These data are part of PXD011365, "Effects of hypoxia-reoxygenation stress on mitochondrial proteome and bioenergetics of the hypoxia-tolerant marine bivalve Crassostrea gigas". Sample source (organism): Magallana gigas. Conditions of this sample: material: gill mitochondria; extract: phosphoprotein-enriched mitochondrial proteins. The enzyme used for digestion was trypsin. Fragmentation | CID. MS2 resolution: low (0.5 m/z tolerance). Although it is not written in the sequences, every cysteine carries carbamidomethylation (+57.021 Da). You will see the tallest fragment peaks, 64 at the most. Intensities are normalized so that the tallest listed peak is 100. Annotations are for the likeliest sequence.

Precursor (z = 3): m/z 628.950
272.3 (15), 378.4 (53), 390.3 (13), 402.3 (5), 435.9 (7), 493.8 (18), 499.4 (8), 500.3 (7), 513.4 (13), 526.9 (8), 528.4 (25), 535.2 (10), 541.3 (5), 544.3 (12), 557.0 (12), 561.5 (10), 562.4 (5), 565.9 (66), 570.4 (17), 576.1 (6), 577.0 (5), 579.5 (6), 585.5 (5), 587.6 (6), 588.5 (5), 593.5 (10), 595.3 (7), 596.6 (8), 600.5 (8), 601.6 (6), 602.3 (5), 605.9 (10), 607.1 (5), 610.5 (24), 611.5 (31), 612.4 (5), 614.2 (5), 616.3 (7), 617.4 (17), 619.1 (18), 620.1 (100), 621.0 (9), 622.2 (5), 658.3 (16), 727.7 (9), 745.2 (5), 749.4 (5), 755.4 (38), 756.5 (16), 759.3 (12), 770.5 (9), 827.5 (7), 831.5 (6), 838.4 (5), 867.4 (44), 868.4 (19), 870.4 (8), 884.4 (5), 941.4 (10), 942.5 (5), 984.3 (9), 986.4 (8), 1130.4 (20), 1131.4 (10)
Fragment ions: 561.5 (y7), 658.3 (y8 +P), 378.4 (y9(2+) +P), 870.4 (y10 +D), 435.9 (y10(2+)), 1130.4 (b9), 565.9 (b9(2+)), 614.2 (b10(2+) +P), 544.3 (y7-NH3), 755.4 (y9 or b14(2+)), 1131.4 (b9+i)
Top hit: YEKDMANYDPPAGGATGK
Confidence: tentative
Could also be: none in contention